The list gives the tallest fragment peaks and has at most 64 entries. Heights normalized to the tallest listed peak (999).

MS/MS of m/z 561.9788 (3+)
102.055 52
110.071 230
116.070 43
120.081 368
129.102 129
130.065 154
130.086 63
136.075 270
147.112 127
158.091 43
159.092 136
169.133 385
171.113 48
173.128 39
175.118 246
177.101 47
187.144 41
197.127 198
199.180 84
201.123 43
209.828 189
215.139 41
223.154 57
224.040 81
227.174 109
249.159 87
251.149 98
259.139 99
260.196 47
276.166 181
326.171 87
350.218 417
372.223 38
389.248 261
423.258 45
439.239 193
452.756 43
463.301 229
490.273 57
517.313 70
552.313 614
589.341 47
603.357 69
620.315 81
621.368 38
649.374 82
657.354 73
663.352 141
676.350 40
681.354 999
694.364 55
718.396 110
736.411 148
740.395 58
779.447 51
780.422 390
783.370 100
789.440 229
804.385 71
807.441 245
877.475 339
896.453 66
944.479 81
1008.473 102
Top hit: LVHIWSAPVEYLTR
Confidence in the match: 0.99
Molecular formula: C80H122N20O20; Monoisotopic mass: 1682.9144 Da; Mass error: +0.1 ppm; Cleavages seen: 11 of 13
Fragment matches: 681.354 -> y5+; 552.313 -> y4+; 350.218 -> b3+; 780.422 -> y6+; 169.133 -> int(PV-CO); 877.475 -> y7+; 136.075 -> Imm-Y; 389.248 -> y3+; 175.118 -> y1+; 110.071 -> Imm-H; 463.301 -> b4+; 789.440 -> b7-H2O+; 197.127 -> int(PV); 439.239 -> y7++; 276.166 -> y2+; 736.411 -> b6+; 159.092 -> Imm-W; 718.396 -> b6-H2O+; 259.139 -> y2-NH3+; 251.149 -> int(HI); 326.171 -> int(PVE); 649.374 -> b5+; 223.154 -> int(HI-CO); 102.055 -> Imm-E; 452.756 -> b8++; 158.091 -> y1-NH3+; 187.144 -> int(LT-CO); 215.139 -> int(LT); 372.223 -> y3-NH3+

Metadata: Digestion: trypsin. The mass spectrometer used for acquisition was Q Exactive HF.